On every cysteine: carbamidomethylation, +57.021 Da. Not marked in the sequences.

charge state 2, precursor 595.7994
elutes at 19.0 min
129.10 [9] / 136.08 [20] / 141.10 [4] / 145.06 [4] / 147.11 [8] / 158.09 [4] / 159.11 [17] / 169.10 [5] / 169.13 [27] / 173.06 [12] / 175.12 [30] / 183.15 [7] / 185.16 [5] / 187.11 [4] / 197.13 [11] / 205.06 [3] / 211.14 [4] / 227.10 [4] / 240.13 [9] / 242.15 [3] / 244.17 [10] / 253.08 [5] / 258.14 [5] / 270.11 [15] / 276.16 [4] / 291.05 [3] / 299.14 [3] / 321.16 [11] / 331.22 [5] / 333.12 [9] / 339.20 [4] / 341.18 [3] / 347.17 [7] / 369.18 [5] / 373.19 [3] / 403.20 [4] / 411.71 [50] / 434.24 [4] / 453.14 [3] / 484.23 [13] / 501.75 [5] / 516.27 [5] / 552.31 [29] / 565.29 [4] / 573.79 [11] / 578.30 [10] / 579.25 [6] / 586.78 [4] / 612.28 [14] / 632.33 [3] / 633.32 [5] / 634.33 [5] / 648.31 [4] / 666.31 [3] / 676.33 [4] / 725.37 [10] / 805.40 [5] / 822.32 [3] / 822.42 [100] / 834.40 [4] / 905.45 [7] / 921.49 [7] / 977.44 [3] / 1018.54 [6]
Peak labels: 175.12 -> y1 +R, 347.17 -> y3 +GD, 484.23 -> y4 +H, 612.28 -> y5 +Q, 725.37 -> y6 +L, 822.42 -> y7 +P, 411.71 -> y7(2+), 921.49 -> y8 +V, 1018.54 -> y9 +P, 173.06 -> b1 +(carb)-E, 270.11 -> b2 +P, 369.18 -> b3 +V, 158.09 -> y1-NH3, 805.40 -> y7-NH3, 403.20 -> y7-NH3(2+), 145.06 -> a1, 341.18 -> a3, 169.13 -> internal PV-CO, 183.15 -> internal PL-CO, 197.13 -> internal PV, 211.14 -> internal PL, 242.15 -> internal LQ, 339.20 -> internal PLQ, 648.31 -> internal PLQHGD
Match: (carb)-EPVPLQHGDR 99%
Modified residues: carbamylation on the N-terminus
Calculated monoisotopic mass: 1189.5840 Da
Error: +0.2 ppm
Intensity explained: 57%
Cleavages seen: 8 of 9
Neutral mass: 1189.584 Da

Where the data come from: Organism: Homo sapiens. Experimental condition: clinical group: histologically normal; time: adult; material: monocytes; extract: basic reversed-phase peptide fractionation; method: basic reversed-phase fractionation, LTQ Orbitrap Elite; fraction: 13. Cleaved with trypsin. The data were collected using HCD fragmentation.